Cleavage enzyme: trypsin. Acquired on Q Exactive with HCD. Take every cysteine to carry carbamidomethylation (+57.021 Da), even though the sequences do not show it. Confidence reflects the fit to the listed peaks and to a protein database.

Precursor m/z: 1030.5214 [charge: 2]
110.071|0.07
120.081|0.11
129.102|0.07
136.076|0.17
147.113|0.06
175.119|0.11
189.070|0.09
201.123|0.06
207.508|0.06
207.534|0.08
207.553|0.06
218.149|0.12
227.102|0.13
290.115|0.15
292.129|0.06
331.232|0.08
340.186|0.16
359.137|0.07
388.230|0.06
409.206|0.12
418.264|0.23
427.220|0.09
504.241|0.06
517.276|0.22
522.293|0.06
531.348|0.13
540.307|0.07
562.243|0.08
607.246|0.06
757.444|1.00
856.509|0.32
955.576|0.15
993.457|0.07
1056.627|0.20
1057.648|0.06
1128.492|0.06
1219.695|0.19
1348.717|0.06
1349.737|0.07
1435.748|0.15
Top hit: MGTSTFSEYTVVPEISLAK (very high, 99%)
Modified residues: none
Chemical formula: C92H146N20O31S
Calculated mass: 2059.0184 Da
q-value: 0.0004
Observed mass: 2059.028 Da
Stretches of unproven order: M1-G2, S4-F6, P13-E14
Identified fragments:
imm(F): 120.08
y1-H2O: 129.10
imm(Y): 136.08
y1: 147.11
b2: 189.07
y2-NH3: 201.12
y2: 218.15
int. PE: 227.10
b3: 290.12
y3: 331.23
int. PEI: 340.19
b4-H2O: 359.14
y4: 418.26
int. PEIS: 427.22
y5: 531.35
b6-H2O: 607.25
y7: 757.44
y8: 856.51
y9: 955.58
y10: 1056.63
y11: 1219.70
y12: 1348.72
y13: 1435.75